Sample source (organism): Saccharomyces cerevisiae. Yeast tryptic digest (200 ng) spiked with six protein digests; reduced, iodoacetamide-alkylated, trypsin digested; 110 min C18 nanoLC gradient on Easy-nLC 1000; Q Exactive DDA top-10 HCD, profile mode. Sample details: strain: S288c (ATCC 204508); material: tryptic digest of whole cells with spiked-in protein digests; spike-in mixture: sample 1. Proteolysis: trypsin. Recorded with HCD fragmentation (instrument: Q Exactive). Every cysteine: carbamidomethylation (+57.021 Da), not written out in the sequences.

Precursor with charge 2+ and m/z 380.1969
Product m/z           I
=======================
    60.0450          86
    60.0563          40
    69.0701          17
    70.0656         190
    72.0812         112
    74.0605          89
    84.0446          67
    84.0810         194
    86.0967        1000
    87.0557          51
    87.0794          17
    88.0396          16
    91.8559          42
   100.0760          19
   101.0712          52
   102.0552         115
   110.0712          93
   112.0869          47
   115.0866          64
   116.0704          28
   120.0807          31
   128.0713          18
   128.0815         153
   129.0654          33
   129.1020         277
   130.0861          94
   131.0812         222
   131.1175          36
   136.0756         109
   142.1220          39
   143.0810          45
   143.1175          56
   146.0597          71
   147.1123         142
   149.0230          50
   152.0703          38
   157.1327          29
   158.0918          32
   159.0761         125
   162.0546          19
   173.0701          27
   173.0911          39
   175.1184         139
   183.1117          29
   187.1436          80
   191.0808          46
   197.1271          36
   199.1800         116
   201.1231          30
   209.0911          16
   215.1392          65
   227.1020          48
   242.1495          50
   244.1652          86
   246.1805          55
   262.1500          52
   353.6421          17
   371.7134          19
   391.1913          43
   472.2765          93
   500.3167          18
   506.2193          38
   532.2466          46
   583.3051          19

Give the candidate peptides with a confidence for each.
1) SAEPEVK (prob. 85%)

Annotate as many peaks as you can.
[(60.0450, "a1"), (70.0656, "P immonium"), (72.0812, "V immonium"), (84.0446, "E-18 immonium"), (84.0810, "K-17 immonium"), (102.0552, "E immonium"), (129.1020, "y1-18"), (130.0861, "y1-17"), (131.0812, "a2"), (147.1123, "y1"), (159.0761, "b2"), (246.1805, "y2"), (472.2765, "y4"), (583.3051, "y5-18")]